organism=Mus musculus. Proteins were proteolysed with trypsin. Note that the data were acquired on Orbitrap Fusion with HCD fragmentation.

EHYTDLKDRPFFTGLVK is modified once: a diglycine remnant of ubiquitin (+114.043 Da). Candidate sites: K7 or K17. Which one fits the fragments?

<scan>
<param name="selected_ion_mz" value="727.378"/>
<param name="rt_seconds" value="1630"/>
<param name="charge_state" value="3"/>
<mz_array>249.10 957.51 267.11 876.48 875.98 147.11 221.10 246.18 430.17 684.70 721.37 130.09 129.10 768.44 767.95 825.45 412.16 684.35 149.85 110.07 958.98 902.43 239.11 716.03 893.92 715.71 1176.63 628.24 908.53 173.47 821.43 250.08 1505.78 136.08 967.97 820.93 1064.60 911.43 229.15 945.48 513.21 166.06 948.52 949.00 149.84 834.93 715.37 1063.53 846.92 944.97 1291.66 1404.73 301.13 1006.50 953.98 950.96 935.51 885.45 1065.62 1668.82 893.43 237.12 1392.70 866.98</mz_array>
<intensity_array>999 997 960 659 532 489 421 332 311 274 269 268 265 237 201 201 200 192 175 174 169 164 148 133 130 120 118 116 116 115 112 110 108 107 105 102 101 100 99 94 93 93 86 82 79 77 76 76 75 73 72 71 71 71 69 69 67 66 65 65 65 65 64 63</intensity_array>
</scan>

Supporting ion data: y(1) at 147.11, y(2) at 246.18 and y(8) at 908.53. Fit: K7, not K17. Modification site K7, peptide EHYTDLK[GG]DRPFFTGLVK.

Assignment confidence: very strong, 99%
Ions assigned: 249.10 [b(2)-H2O], 957.51 [y(15)^2+], 267.11 [b(2)], 876.48 [y(14)^2+ isotope], 875.98 [y(14)^2+], 147.11 [y(1)], 246.18 [y(2)], 430.17 [b(3)], 721.37 [precursor-H2O^3+], 130.09 [y(1)-NH3], 129.10 [y(1)-H2O], 768.44 [y(12)^2+ isotope], 767.95 [y(12)^2+], 825.45 [y(13)^2+], 412.16 [b(3)-H2O], 110.07 [imm H], 902.43 [b(14)-H2O^2+], 239.11 [a(2)], 628.24 [b(5)-H2O], 908.53 [y(8)], 136.08 [imm Y], 967.97 [b(15)^2+], 911.43 [b(14)^2+], 229.15 [y(2)-NH3], 513.21 [b(4)-H2O], 949.00 [y(15)-NH3^2+], 301.13 [internal HY]